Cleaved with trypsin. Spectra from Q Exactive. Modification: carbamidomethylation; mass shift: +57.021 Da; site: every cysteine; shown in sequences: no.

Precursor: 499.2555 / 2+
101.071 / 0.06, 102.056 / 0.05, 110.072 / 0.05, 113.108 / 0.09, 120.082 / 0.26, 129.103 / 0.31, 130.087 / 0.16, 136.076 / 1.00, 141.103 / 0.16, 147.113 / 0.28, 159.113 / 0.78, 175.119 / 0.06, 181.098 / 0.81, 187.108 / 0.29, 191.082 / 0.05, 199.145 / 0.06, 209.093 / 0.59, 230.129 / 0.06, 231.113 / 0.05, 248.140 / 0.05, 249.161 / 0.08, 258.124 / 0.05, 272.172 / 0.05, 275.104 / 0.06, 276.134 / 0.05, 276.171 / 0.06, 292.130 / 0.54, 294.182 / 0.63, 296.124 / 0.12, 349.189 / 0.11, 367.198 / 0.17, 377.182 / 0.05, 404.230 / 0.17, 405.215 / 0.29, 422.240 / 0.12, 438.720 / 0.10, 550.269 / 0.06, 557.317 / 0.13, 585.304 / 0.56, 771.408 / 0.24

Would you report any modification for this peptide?
No modifications to list.

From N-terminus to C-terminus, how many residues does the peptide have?
The peptide has 8 residues.

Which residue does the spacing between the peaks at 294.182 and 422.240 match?
Delta = 128.058; match: glutamine (Q) (residue mass 128.059).

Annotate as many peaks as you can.
147.113 is y1 +K; 294.182 is y2 +F; 422.240 is y3 +Q; 585.304 is y4 +Y; 771.408 is y6 +SV; 129.103 is y1-H2O; 130.087 is y1-NH3; 276.171 is y2-H2O; 404.230 is y3-H2O; 405.215 is y3-NH3; 209.093 is b2-H2O; 296.124 is b3-H2O; 102.056 is a1; 159.113 is internal SV-CO; 187.108 is internal SV; 248.140 is internal QF-CO; 276.134 is internal QF; 292.130 is internal YQ; 101.071 is immonium Q; 120.082 is immonium F; 136.076 is immonium Y

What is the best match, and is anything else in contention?
EPSVYQFK (0.99)

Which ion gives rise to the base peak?
The annotation at m/z 136.076 is immonium Y, which stands for the immonium ion of tyrosine.